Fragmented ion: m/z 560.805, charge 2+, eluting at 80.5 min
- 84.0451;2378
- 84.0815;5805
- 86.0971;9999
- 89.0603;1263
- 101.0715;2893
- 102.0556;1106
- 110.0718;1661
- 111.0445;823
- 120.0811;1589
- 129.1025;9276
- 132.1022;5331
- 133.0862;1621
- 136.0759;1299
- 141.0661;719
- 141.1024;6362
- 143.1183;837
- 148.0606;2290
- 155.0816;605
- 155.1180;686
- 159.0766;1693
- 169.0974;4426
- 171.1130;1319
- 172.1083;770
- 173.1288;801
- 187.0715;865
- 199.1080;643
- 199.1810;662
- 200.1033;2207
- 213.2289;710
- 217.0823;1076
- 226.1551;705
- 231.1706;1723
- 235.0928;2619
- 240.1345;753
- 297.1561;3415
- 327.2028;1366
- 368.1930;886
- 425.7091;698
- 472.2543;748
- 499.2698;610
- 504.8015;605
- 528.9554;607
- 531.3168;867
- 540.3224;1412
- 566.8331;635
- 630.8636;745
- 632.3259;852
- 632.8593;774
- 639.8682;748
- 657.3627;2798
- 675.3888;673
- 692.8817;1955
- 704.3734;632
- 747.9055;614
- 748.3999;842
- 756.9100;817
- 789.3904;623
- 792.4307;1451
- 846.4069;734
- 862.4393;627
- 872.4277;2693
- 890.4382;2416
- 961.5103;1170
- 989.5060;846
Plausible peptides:
1. GEFREIGTVI (fairly confident)
Intensity explained: 30%
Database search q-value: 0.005
Protein match: Atlastin-2 (ATL2, Q8NHH9)
Position in protein: 525-534
Protein's organism: Homo sapiens
Observed mass: 1119.595 Da
Stretches of unproven order: G1-E2, F3-G7
Annotated peaks: 84.05: imm. E-H2O, 86.10: imm. L/I, 102.06: imm. E, 120.08: imm. F, 132.10: y1, 159.08: a2, 187.07: b2, 231.17: y2, 789.39: b7, 862.44: a8, 872.43: b8-H2O, 890.44: b8, 961.51: a9, 989.51: b9

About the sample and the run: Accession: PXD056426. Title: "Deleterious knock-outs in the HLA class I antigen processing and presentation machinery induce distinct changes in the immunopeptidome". Biological source: Homo sapiens. Was there a digestion step? No, the peptides were measured without protease treatment. Instrument: Q Exactive HF, HCD.